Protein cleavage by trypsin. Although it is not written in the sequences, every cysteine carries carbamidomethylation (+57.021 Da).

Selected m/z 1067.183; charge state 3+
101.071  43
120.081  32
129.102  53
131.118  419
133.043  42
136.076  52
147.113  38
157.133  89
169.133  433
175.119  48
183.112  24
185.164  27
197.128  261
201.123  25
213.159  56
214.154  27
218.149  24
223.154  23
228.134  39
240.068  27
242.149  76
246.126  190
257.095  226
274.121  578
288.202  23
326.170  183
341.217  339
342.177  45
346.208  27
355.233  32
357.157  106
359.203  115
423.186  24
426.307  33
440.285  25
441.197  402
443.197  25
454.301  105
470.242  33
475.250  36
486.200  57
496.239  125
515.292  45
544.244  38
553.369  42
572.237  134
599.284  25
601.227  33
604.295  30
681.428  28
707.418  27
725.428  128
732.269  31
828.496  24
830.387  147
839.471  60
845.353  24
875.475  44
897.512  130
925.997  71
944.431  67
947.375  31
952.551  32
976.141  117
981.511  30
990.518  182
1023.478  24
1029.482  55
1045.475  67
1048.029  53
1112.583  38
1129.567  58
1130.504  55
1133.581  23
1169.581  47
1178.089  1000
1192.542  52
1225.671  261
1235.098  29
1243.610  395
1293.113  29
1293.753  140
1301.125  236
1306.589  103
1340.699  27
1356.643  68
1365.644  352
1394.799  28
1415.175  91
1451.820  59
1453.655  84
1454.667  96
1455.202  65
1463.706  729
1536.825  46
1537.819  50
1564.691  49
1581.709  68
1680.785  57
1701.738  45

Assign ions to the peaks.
{"y1": 175.119, "y3": 359.203, "y5": 515.292, "y7": 725.428, "y8": 839.471, "y9": 952.551, "y10": 1112.583, "y11": 1225.671, "y12": 1340.699, "y14": 1536.825, "y16 2+": 875.475, "y17 2+": 925.997, "y18 2+": 990.518, "y19 2+": 1048.029, "y20 2+": 1129.567, "y21 2+": 1178.089, "y22 2+": 1243.610, "y23 2+": 1301.125, "y24 2+": 1365.644, "y25 2+": 1415.175, "y26 2+": 1463.706, "y26 3+": 976.141, "y27 3+": 1029.482, "b2": 274.121, "b4": 470.242, "b5": 599.284, "b7": 845.353, "y3-NH3": 342.177, "y7-H2O": 707.418, "y18-H2O 2+": 981.511, "y21-NH3 2+": 1169.581, "y22-NH3 2+": 1235.098, "y24-H2O 2+": 1356.643, "y26-NH3 2+": 1455.202, "a2": 246.126, "internal-PV-CO": 169.133, "internal-PV": 197.128, "internal-LN": 228.134, "internal-PVE": 326.170, "internal-CPV": 357.157, "internal-PVED": 441.197, "internal-CPVE": 486.200, "internal-PVEDM": 572.237, "imm(C(cam))": 133.043, "imm(Y)": 136.076, "y14 isotope": 1537.819}

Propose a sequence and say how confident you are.
ICPVEDMPYDETGRPVDICLNPLGVPSR (confidence 99%)